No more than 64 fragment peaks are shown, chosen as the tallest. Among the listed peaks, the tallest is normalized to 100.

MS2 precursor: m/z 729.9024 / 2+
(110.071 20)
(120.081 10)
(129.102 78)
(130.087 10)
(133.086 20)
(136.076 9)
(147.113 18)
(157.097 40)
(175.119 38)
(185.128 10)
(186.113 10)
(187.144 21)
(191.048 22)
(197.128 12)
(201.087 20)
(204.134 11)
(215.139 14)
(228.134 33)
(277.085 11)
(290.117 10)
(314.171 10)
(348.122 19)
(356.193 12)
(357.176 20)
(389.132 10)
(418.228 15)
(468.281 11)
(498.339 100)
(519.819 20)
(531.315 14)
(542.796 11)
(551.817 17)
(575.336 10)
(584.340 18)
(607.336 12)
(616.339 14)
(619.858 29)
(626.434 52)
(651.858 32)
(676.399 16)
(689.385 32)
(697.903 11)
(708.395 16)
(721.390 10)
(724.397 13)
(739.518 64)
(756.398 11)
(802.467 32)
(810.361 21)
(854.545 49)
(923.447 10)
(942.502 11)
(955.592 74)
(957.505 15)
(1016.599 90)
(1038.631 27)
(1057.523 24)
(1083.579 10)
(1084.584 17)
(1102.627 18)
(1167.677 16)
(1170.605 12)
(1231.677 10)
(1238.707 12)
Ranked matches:
1. (+43.01)-IAEM(+15.99)TDIKPILR (0.85)
Modified residues: carbamylation on the N-terminus and oxidation on M4; Chemical formula: C63H111N17O20S; Calculated monoisotopic mass: 1457.7912 Da; Backbone bonds with an ion: 9 of 11; Protein match: Presequence protease, mitochondrial (Pitrm1, Q8K411); Location: 752-763; Taxon: Mus musculus; Stretches of unproven order: P9-L11
Peak annotations: 498.339 = y4 | 129.102 = a1 | 955.592 = y8 | 739.518 = y6 | 626.434 = y5 | 854.545 = y7 | 157.097 = b1 | 175.119 = y1 | 228.134 = b2 | 651.858 = y11^2+ | 619.858 = y11-CH4SO^2+ | 1038.631 = y9-CH4SO | 519.819 = y9-CH4SO^2+ | 201.087 = AE internal | 357.176 = b3 | 348.122 = AEM(+15.99) internal | 584.340 = y10-CH4SO^2+ | 1102.627 = y9 | 551.817 = y9^2+ | 1167.677 = y10-CH4SO | 616.339 = y10^2+ | 1238.707 = y11-CH4SO | 607.336 = y10-H2O^2+ | 277.085 = EM(+15.99) internal | 697.903 = prec-CH4SO^2+ | 721.390 = prec-NH3^2+ | 1231.677 = y10

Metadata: The sample is from Mus musculus. Conditions of this sample: strain: NIH3T3; material: cell lysate; extract: biotinylated 20(S)-hydroxycholesterol probe pulldown. The digest was prepared with trypsin. The fragmentation method was HCD.